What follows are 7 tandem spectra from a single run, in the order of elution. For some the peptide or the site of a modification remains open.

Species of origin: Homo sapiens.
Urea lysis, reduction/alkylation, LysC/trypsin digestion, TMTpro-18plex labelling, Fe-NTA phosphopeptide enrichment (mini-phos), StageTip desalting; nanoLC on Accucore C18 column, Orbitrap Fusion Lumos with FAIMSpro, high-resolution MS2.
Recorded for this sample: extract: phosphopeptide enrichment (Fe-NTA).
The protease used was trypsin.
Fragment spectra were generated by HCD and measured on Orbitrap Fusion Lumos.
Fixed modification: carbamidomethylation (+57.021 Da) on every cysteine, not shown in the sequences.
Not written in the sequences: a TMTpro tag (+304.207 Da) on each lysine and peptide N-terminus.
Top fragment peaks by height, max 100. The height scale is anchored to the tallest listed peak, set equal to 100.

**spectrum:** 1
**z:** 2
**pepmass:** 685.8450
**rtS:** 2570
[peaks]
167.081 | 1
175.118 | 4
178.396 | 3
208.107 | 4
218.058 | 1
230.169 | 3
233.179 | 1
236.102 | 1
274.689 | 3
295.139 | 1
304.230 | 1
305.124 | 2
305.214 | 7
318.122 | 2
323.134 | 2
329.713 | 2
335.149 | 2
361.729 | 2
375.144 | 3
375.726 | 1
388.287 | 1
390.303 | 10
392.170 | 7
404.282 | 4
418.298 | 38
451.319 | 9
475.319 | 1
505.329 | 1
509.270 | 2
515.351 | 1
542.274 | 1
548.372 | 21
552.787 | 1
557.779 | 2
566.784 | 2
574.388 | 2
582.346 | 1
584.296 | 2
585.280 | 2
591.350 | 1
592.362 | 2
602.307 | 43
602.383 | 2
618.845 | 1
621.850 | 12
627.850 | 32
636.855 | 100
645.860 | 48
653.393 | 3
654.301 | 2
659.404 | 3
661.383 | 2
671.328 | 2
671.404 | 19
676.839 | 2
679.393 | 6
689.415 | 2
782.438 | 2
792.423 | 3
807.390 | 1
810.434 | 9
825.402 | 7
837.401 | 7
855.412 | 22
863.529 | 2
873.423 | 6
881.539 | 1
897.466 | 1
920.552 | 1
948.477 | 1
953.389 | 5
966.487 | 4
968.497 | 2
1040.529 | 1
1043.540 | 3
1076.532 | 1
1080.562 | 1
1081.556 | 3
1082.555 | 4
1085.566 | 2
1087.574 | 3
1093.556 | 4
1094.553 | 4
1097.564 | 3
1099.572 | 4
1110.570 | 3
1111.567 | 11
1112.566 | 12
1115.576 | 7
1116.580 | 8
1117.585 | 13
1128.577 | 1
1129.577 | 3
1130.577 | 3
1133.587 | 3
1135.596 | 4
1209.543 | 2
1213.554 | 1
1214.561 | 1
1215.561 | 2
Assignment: LPSS(ph)PLGCR - 99%
Formula: C49[13C]7H97N14[15N]2O19PS | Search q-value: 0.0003 | From protein: Holliday junction recognition protein (HJURP, Q8NCD3)
Peak annotations: 175.118 [y1] | 218.058 [int(GC)] | 305.214 [intact tag] | 318.122 [y2-NH3] | 335.149 [y2] | 375.144 [y3-NH3] | 390.303 [a1] | 392.170 [y3] | 418.298 [b1] | 515.351 [b2] | 574.388 [a3] | 585.280 [y5-NH3] | 602.307 [y5] | 602.383 [b3] | 636.855 [precursor-H3PO4^2] | 671.328 [y6-H3PO4] | 671.404 [b4-H3PO4] | 676.839 [precursor-H2O^2] | 855.412 [y8-H3PO4] | 881.539 [b6-H3PO4] | 953.389 [y8]

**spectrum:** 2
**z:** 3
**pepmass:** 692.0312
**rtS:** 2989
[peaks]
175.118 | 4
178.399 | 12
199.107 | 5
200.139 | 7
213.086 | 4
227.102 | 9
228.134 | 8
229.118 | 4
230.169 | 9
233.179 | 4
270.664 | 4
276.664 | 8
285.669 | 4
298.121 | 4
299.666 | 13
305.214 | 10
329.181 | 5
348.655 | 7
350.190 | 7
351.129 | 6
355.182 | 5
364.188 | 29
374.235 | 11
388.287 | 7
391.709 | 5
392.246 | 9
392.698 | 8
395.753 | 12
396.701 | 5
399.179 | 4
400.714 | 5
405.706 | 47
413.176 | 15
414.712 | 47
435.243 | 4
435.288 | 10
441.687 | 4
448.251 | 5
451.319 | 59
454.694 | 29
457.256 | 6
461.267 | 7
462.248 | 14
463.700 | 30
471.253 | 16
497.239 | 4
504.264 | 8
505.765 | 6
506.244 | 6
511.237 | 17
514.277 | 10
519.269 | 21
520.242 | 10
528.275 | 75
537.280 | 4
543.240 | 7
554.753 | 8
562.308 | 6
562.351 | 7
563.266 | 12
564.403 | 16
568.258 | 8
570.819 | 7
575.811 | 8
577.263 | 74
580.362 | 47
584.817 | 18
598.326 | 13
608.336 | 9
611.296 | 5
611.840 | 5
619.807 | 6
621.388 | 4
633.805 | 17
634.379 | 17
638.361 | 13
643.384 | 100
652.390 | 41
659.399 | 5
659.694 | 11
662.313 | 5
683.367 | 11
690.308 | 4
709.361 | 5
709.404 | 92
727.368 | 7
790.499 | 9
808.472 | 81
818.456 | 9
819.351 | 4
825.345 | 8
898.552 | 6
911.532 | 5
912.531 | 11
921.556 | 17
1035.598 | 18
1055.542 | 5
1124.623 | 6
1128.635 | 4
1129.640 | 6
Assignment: SS(ph)HETLNIVEEK - 75%; S(ph)SHETLNIVEEK - 25%
From protein: Band 4.1-like protein 2 (EPB41L2, O43491)
Peak annotations under the best match: 200.139 [int(LN-CO)] | 228.134 [int(LN)] | 229.118 [int(VE)] | 299.666 [b3-H3PO4^2] | 305.214 [intact tag] | 329.181 [int(TLN)] | 348.655 [b3^2] | 364.188 [b4-H3PO4^2] | 392.246 [b1] | 413.176 [b4^2] | 414.712 [b5-H3PO4^2] | 451.319 [y1] | 454.694 [b5-H2O^2] | 461.267 [b2-H3PO4] | 463.700 [b5^2] | 471.253 [b6-H3PO4^2] | 511.237 [b6-H2O^2] | 520.242 [b6^2] | 528.275 [b7-H3PO4^2] | 562.351 [y2-H2O] | 568.258 [b7-H2O^2] | 577.263 [b7^2] | 580.362 [y2] | 584.817 [b8-H3PO4^2] | 598.326 [b3-H3PO4] | 633.805 [b8^2] | 709.404 [y3] | 727.368 [b4-H3PO4] | 808.472 [y4] | 825.345 [b4] | 921.556 [y5] | 1035.598 [y6] | 1055.542 [b7-H3PO4]

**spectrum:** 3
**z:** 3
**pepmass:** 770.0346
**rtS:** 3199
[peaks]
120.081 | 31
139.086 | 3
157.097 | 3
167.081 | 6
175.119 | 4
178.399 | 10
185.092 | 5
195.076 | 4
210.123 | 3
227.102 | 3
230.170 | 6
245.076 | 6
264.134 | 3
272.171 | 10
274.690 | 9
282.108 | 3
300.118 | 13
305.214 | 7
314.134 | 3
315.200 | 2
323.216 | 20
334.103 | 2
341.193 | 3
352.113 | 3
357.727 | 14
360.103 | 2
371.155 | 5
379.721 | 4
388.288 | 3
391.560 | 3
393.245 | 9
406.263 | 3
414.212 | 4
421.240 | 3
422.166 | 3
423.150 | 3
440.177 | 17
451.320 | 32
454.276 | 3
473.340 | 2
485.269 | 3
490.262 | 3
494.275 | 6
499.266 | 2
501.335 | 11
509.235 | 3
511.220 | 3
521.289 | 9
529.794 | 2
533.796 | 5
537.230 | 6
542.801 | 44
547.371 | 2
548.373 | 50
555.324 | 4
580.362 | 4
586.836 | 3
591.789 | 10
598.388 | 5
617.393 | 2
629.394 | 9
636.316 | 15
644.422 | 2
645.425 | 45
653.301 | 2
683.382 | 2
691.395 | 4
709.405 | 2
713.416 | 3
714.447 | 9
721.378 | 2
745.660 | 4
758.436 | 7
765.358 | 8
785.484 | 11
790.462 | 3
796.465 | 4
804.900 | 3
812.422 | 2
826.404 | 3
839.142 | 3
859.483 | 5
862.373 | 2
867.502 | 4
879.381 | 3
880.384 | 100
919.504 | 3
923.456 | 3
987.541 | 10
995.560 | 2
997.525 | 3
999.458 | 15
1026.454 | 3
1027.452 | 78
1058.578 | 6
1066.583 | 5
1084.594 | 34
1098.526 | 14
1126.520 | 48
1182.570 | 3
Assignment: TDDEDFVPSDAS(ph)PPK - 99%
Formula: C85[13C]14H153N18[15N]4O38P | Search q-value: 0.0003 | From protein: DNA topoisomerase 2-alpha (TOP2A, P11388)
Peak annotations: 120.081 [imm(F)] | 157.097 [int(PS-CO)] | 167.081 [int(PS-H2O)] | 185.092 [int(PS)] | 245.076 [int(DE)] | 274.690 [y2^2] | 282.108 [int(PSD-H2O)] | 300.118 [int(PSD)] | 305.214 [intact tag] | 323.216 [y3^2] | 357.727 [y4-H3PO4^2] | 360.103 [int(DDE)] | 371.155 [int(PSDA)] | 393.245 [y5-H3PO4^2] | 406.263 [b1] | 451.320 [y1] | 494.275 [y7-H3PO4^2] | 521.289 [b2] | 542.801 [y8-H3PO4^2] | 548.373 [y2] | 591.789 [y8^2] | 636.316 [b3] | 645.425 [y3] | 714.447 [y4-H3PO4] | 765.358 [b4] | 785.484 [y5-H3PO4] | 812.422 [y4] | 862.373 [b5-H2O] | 880.384 [b5] | 987.541 [y7-H3PO4] | 999.458 [a6] | 1027.452 [b6] | 1084.594 [y8-H3PO4] | 1098.526 [a7] | 1126.520 [b7] | 1182.570 [y8]

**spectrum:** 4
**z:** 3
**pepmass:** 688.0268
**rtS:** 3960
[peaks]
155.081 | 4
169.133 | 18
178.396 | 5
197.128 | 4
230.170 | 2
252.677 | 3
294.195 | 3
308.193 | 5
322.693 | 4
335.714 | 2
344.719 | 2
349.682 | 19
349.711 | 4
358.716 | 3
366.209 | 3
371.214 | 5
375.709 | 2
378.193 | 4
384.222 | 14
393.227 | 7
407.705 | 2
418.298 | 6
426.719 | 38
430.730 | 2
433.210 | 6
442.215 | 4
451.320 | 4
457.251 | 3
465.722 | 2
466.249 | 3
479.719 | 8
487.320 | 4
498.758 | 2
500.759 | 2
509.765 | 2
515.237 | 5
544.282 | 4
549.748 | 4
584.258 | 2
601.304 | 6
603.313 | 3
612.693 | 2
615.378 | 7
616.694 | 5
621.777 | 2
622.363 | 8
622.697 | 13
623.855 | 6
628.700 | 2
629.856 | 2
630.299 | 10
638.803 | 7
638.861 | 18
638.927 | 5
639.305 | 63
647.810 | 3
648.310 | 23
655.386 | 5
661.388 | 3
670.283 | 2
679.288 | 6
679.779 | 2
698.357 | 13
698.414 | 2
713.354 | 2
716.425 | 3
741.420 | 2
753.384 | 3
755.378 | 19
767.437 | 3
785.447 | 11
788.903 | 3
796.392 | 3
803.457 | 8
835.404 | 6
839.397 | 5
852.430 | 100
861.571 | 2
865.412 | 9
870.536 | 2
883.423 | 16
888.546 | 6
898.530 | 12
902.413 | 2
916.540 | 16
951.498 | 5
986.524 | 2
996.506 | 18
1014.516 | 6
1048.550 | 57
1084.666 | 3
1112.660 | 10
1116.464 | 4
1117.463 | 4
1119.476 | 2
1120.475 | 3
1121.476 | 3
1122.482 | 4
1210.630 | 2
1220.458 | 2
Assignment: IS(ph)QTSLPVPGPGSGPQR - 99%
Formula: C80[13C]7H146N23[15N]2O30P | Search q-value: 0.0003 | From protein: Isoform 2 of Ribosomal protein S6 kinase alpha-1 (RPS6KA1, Q15418-2)
Peak annotations: 155.081 [int(PG)] | 169.133 [int(PV-CO)] | 197.128 [int(PV)] | 349.682 [y7^2] | 378.193 [y8^2] | 418.298 [b1] | 426.719 [y9^2] | 457.251 [y4] | 487.320 [b2-H3PO4] | 544.282 [y5] | 601.304 [y6] | 615.378 [b3-H3PO4] | 698.357 [y7] | 713.354 [b3] | 716.425 [b4-H3PO4] | 755.378 [y8] | 796.392 [b4-H2O] | 803.457 [b5-H3PO4] | 835.404 [y9-NH3] | 852.430 [y9] | 883.423 [b5-H2O] | 916.540 [b6-H3PO4] | 951.498 [y10] | 986.524 [a6] | 996.506 [b6-H2O] | 1014.516 [b6] | 1048.550 [y11] | 1112.660 [b8-H3PO4] | 1210.630 [b8]

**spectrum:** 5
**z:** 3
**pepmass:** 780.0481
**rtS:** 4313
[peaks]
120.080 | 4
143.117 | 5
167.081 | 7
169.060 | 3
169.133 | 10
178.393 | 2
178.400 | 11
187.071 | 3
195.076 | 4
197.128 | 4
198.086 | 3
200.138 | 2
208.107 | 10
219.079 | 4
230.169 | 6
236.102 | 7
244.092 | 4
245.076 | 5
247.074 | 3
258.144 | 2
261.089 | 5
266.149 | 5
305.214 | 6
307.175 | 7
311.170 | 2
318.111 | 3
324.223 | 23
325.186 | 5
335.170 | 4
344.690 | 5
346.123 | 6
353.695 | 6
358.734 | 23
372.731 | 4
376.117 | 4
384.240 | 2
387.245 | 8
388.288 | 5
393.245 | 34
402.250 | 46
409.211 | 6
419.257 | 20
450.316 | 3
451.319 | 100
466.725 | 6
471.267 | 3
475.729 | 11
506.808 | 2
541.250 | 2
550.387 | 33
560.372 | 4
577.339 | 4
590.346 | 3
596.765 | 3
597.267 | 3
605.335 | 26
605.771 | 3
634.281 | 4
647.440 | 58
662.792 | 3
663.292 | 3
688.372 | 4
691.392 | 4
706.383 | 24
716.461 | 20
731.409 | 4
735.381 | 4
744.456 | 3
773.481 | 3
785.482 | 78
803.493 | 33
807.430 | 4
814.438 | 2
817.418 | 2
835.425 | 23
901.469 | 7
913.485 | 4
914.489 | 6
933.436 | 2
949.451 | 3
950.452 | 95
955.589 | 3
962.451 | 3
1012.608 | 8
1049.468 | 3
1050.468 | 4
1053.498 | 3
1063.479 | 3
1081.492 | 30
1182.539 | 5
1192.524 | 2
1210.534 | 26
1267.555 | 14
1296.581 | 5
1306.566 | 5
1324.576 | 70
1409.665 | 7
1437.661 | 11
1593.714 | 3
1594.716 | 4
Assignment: NWTEDMEGGISS(ph)PVK - 99%
Formula: C86[13C]14H159N20[15N]4O35PS | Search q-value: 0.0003 | From protein: Nuclear factor 1 C-type (NFIC, P08651)
Peak annotations: 169.060 [int(EG-H2O)] | 169.133 [int(PV-CO)] | 187.071 [int(EG)] | 197.128 [int(PV)] | 219.079 [int(DM-CO)] | 244.092 [int(EGG)] | 245.076 [int(ED)] | 247.074 [int(DM)] | 258.144 [int(GIS)] | 261.089 [int(ME)] | 305.214 [intact tag] | 318.111 [int(MEG)] | 324.223 [y3^2] | 346.123 [int(TED)] | 358.734 [y4-H3PO4^2] | 376.117 [int(EDM)] | 402.250 [y5-H3PO4^2] | 419.257 [b1] | 451.319 [y1] | 550.387 [y2] | 577.339 [a2] | 605.335 [b2] | 647.440 [y3] | 688.372 [b3-H2O] | 706.383 [b3] | 716.461 [y4-H3PO4] | 803.493 [y5-H3PO4] | 807.430 [a4] | 814.438 [y4] | 817.418 [b4-H2O] | 835.425 [b4] | 901.469 [y5] | 950.452 [b5] | 1053.498 [a6] | 1063.479 [b6-H2O] | 1081.492 [b6] | 1182.539 [a7] | 1192.524 [b7-H2O] | 1210.534 [b7] | 1267.555 [b8] | 1296.581 [a9] | 1306.566 [b9-H2O] | 1324.576 [b9] | 1409.665 [a10] | 1437.661 [b10] | 1593.714 [b12-H3PO4] | 1594.716 [b12-H3PO4+i]

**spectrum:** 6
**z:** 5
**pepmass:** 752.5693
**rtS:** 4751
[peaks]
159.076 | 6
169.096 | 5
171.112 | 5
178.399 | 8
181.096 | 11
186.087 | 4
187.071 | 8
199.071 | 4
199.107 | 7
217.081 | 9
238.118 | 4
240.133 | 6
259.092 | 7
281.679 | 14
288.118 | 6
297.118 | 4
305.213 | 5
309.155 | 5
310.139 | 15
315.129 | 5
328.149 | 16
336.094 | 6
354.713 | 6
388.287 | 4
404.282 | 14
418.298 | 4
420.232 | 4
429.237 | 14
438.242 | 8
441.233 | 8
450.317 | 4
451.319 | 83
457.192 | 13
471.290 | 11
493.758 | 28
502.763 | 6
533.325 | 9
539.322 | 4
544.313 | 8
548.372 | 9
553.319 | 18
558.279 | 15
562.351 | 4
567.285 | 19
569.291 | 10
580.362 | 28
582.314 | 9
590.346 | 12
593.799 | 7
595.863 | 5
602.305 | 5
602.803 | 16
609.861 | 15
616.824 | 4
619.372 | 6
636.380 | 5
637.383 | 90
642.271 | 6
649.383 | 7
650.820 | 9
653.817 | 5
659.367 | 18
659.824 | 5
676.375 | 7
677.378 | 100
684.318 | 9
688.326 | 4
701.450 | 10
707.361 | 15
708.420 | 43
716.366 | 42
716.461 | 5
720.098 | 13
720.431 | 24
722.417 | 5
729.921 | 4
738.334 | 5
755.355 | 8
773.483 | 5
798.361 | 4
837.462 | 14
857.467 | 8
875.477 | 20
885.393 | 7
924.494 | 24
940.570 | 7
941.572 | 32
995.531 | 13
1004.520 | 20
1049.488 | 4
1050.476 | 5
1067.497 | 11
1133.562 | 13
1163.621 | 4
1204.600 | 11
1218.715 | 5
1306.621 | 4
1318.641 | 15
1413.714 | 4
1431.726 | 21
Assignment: VEGSPTEEANLPTELQDNSLS(ph)PAASEAGEK - 90%
Formula: C143[13C]14H255N36[15N]4O63P | From protein: Lipopolysaccharide-responsive and beige-like anchor protein (LRBA, P50851)
Peak annotations: 159.076 [int(AS)] | 169.096 [int(PA)] | 171.112 [int(PT-CO)] | 181.096 [int(PT-H2O)] | 186.087 [int(AN)] | 187.071 [int(EG)] | 199.071 [int(SE-H2O)] | 199.107 [int(PT)] | 217.081 [int(SE)] | 240.133 [int(PAA)] | 259.092 [int(EE)] | 281.679 [y2-H2O^2] | 288.118 [int(ASE)] | 297.118 [int(EAN-H2O)] | 305.213 [intact tag] | 310.139 [int(PTE-H2O)] | 315.129 [int(EAN)] | 328.149 [int(PTE)] | 336.094 [int(S(ph)PA)] | 354.713 [y4^2] | 404.282 [b1] | 441.233 [int(LPTE)] | 451.319 [y1] | 457.192 [int(PTEE)] | 533.325 [b2] | 562.351 [a3] | 569.291 [int(PTELQ)] | 580.362 [y2] | 582.314 [y9^2] | 590.346 [b3] | 616.824 [y10-H3PO4^2] | 619.372 [y3-H2O] | 637.383 [y3] | 642.271 [int(PTEEAN)] | 649.383 [a4] | 659.367 [b4-H2O] | 677.378 [b4] | 684.318 [int(PTELQD)] | 708.420 [y4] | 837.462 [y5] | 857.467 [b6-H2O] | 875.477 [b6] | 924.494 [y6] | 995.531 [y7] | 1004.520 [b7] | 1133.562 [b8] | 1163.621 [y9] | 1204.600 [b9] | 1318.641 [b10] | 1413.714 [b11-H2O] | 1431.726 [b11]

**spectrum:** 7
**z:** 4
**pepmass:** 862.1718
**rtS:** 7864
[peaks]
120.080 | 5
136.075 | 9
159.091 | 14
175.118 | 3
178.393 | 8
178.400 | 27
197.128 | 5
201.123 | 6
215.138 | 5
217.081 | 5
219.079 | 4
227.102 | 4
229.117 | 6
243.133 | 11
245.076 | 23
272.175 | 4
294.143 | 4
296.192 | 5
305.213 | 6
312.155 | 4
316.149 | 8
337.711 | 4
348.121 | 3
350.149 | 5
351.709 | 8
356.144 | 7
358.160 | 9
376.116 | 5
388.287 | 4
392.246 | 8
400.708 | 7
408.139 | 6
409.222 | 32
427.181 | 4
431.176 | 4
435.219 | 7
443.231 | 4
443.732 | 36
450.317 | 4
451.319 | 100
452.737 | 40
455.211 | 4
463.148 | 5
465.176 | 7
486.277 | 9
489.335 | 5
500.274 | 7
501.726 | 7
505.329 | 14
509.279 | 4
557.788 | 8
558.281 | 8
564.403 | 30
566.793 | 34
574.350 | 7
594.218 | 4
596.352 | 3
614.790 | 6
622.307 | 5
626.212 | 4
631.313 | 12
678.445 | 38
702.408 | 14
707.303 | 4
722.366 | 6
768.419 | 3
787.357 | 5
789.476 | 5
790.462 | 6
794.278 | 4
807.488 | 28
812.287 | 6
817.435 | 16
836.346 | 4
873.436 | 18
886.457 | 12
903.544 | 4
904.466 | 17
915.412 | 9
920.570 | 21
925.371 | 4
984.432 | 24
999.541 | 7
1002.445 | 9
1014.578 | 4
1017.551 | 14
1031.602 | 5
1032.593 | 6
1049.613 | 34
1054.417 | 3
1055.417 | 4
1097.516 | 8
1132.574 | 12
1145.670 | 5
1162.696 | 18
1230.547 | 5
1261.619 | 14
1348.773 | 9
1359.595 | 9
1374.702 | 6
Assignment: SIS(ph)QDSLDELSMEDYWIELENIK - 99%
Formula: C136[13C]14H236N29[15N]4O54PS | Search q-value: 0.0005 | From protein: Rho GTPase-activating protein 18 (ARHGAP18, Q8N392)
Peak annotations: 136.075 [imm(Y)] | 159.091 [imm(W)] | 201.123 [int(SL)] | 215.138 [int(EL-CO)] | 217.081 [int(DE-CO)] | 219.079 [int(SM)] | 229.117 [int(LD)] | 243.133 [int(EL)] | 245.076 [int(DE)] | 305.213 [intact tag] | 316.149 [int(DSL)] | 348.121 [int(SME)] | 350.149 [int(YW)] | 358.160 [int(LDE)] | 376.116 [int(MED)] | 392.246 [b1] | 408.139 [int(EDY)] | 431.176 [int(DSLD)] | 451.319 [y1] | 463.148 [int(SMED)] | 465.176 [int(DYW)] | 505.329 [b2] | 564.403 [y2] | 574.350 [b3-H3PO4] | 594.218 [int(EDYW)] | 678.445 [y3] | 702.408 [b4-H3PO4] | 789.476 [y4-H2O] | 790.462 [y4-NH3] | 807.488 [y4] | 817.435 [b5-H3PO4] | 903.544 [y5-NH3] | 904.466 [b6-H3PO4] | 915.412 [b5] | 920.570 [y5] | 984.432 [b6-H2O] | 1002.445 [b6] | 1017.551 [b7-H3PO4] | 1031.602 [y6-H2O] | 1032.593 [y6-NH3] | 1049.613 [y6] | 1097.516 [b7-H2O] | 1132.574 [b8-H3PO4] | 1145.670 [y7-NH3] | 1162.696 [y7] | 1230.547 [b8] | 1261.619 [b9-H3PO4] | 1348.773 [y8] | 1359.595 [b9] | 1374.702 [b10-H3PO4]